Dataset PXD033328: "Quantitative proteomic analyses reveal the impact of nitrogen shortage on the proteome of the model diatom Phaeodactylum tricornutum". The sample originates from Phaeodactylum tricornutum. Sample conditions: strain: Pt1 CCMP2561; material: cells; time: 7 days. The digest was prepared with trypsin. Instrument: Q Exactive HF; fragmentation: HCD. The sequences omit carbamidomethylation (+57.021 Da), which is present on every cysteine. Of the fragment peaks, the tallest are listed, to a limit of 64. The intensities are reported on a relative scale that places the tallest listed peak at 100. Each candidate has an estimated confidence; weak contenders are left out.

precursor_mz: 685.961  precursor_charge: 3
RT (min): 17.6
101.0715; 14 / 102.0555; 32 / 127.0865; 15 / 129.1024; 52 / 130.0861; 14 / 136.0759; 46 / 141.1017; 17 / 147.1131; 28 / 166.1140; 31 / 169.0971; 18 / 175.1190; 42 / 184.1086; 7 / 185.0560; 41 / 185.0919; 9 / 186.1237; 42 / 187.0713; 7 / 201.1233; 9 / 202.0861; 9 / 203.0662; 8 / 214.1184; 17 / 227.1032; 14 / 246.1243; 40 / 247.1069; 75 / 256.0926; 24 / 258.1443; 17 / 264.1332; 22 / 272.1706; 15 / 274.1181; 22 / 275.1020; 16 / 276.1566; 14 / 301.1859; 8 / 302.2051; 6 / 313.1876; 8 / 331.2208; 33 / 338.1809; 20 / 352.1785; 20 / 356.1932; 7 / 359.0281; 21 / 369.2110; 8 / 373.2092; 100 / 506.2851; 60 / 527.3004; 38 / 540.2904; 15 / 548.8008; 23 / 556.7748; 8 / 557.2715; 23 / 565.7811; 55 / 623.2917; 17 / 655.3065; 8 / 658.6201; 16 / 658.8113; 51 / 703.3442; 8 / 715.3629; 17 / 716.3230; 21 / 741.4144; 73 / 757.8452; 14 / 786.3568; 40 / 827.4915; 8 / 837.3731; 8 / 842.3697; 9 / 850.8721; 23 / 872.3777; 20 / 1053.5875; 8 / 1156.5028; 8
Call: QYEGM[Oxidation]DADQIADEQDRR
Assignment confidence: 90%
Theoretical neutral mass: 2054.8600 Da
Intensity explained: 32%
Bond coverage: 7 of 16
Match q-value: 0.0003
Source protein: Mitochondrial import inner membrane translocase subunit TIM50 (PTTT1_LOCUS1416, A0A8J9X0N9)
Taxon: Phaeodactylum tricornutum
Neutral mass: 2054.861 Da
Residues whose order the peaks leave open: Q1-M5, Q9-D12, E13-D15
Peaks accounted for:
101.0715; 14 = a1 / 102.0555; 32 = Imm-E / 127.0865; 15 = unassigned / 129.1024; 52 = unassigned / 130.0861; 14 = unassigned / 136.0759; 46 = Imm-Y / 141.1017; 17 = unassigned / 147.1131; 28 = unassigned / 166.1140; 31 = y2^2 / 169.0971; 18 = unassigned / 175.1190; 42 = y1 / 184.1086; 7 = unassigned / 185.0560; 41 = unassigned / 185.0919; 9 = unassigned / 186.1237; 42 = unassigned / 187.0713; 7 = unassigned / 201.1233; 9 = unassigned / 202.0861; 9 = unassigned / 203.0662; 8 = unassigned / 214.1184; 17 = unassigned / 227.1032; 14 = unassigned / 246.1243; 40 = unassigned / 247.1069; 75 = unassigned / 256.0926; 24 = unassigned / 258.1443; 17 = unassigned / 264.1332; 22 = a2 / 272.1706; 15 = unassigned / 274.1181; 22 = b2-H2O / 275.1020; 16 = b2-NH3 / 276.1566; 14 = unassigned / 301.1859; 8 = unassigned / 302.2051; 6 = unassigned / 313.1876; 8 = int QIA / 331.2208; 33 = y2 / 338.1809; 20 = unassigned / 352.1785; 20 = y5^2 / 356.1932; 7 = unassigned / 359.0281; 21 = unassigned / 369.2110; 8 = unassigned / 373.2092; 100 = unassigned / 506.2851; 60 = unassigned / 527.3004; 38 = unassigned / 540.2904; 15 = unassigned / 548.8008; 23 = unassigned / 556.7748; 8 = y9-H2O^2 / 557.2715; 23 = y4-NH3 / 565.7811; 55 = y9^2 / 623.2917; 17 = y10^2 / 655.3065; 8 = unassigned / 658.6201; 16 = unassigned / 658.8113; 51 = y11^2 / 703.3442; 8 = y5 / 715.3629; 17 = unassigned / 716.3230; 21 = y12^2 / 741.4144; 73 = unassigned / 757.8452; 14 = unassigned / 786.3568; 40 = unassigned / 827.4915; 8 = unassigned / 837.3731; 8 = unassigned / 842.3697; 9 = unassigned / 850.8721; 23 = unassigned / 872.3777; 20 = y7-NH3 / 1053.5875; 8 = unassigned / 1156.5028; 8 = unassigned